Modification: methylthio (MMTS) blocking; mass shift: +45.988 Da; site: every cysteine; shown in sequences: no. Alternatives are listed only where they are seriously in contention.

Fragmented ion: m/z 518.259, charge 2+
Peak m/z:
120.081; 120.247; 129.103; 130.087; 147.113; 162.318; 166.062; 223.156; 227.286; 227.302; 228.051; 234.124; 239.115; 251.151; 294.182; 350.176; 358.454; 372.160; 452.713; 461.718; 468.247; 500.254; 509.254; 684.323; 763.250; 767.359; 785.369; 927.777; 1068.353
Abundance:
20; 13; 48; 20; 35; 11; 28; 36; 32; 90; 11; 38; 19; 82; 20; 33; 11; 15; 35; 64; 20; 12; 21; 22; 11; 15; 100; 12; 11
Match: LHTSESSFK (0.99)
Mods: none | Monoisotopic mass: 1034.5033 Da | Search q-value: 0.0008 | Measured neutral mass: 1034.503 Da
Fragment ions:
| m/z | ion |
|---|---|
| 120.081 | imm. F |
| 129.103 | y1-H2O+ |
| 130.087 | y1-NH3+ |
| 147.113 | y1+ |
| 223.156 | a2+ |
| 239.115 | internal HT |
| 251.151 | b2+ |
| 294.182 | y2+ |
| 452.713 | y8-H2O++ |
| 461.718 | y8++ |
| 468.247 | y4+ |
| 509.254 | p-H2O++ |
| 684.323 | y6+ |
| 767.359 | y7-H2O+ |
| 785.369 | y7+ |

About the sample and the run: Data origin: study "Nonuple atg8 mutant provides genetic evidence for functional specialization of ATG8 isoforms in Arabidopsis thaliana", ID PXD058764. Organism: Arabidopsis thaliana. Sample details: strain: Col-0; material: seedlings, 7-day-old; extract: streptavidin pull-down of biotinylated proteins, on-bead trypsin digest. Proteins were proteolysed with trypsin. Instrument: Orbitrap Exploris 480 (fragmentation by HCD).